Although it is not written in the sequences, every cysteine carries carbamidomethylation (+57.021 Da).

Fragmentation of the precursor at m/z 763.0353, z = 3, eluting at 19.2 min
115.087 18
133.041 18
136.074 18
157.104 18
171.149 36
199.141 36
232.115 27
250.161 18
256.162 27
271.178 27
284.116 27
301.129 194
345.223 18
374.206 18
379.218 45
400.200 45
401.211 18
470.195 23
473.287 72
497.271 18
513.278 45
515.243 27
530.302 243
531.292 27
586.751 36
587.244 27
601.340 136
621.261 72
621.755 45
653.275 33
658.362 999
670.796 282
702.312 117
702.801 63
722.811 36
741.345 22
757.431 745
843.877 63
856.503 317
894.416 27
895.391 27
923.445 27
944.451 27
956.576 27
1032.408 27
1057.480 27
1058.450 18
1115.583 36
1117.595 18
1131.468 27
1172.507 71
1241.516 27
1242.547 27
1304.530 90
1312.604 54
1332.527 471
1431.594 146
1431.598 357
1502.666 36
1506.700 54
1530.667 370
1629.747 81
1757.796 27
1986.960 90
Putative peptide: YHVIDHEYDCVVVGAGGAGLR
Posterior probability: 0.99
Modified residues: only the fixed ones; Formula: C100H151N29O31S; Monoisotopic mass: 2286.0852 Da; Precursor error: -0.5 ppm; Cleavages seen: 14 of 20; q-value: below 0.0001; Precursor neutral mass: 2286.084 Da; Stretches of unproven order: Y1-H2, D5-E7, G17-A18, G19-R21
Matched peaks:
115.087 18 ?
133.041 18 immonium C(cam)
136.074 18 immonium Y
157.104 18 ?
171.149 36 ?
199.141 36 ?
232.115 27 ?
250.161 18 ?
256.162 27 ?
271.178 27 y2-17
284.116 27 ?
301.129 194 b2
345.223 18 y3
374.206 18 ?
379.218 45 y9^2
400.200 45 b3
401.211 18 ?
470.195 23 ?
473.287 72 y5
497.271 18 ?
513.278 45 b4
515.243 27 ?
530.302 243 y6
531.292 27 ?
586.751 36 b9^2
587.244 27 ?
601.340 136 y7
621.261 72 ?
621.755 45 ?
653.275 33 ?
658.362 999 y8
670.796 282 ?
702.312 117 ?
702.801 63 ?
722.811 36 ?
741.345 22 ?
757.431 745 y9
843.877 63 b14^2
856.503 317 y10
894.416 27 b7
895.391 27 ?
923.445 27 ?
944.451 27 y18^2
956.576 27 ?
1032.408 27 ?
1057.480 27 b8
1058.450 18 ?
1115.583 36 y12
1117.595 18 ?
1131.468 27 ?
1172.507 71 b9
1241.516 27 ?
1242.547 27 ?
1304.530 90 a10
1312.604 54 ?
1332.527 471 b10
1431.594 146 ?
1431.598 357 b11
1502.666 36 a12
1506.700 54 ?
1530.667 370 b12
1629.747 81 b13
1757.796 27 b15
1986.960 90 y19

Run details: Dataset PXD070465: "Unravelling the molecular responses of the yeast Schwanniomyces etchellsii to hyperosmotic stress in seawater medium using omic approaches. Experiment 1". Protein digestion was performed with trypsin. Instrument used: TripleTOF 6600+.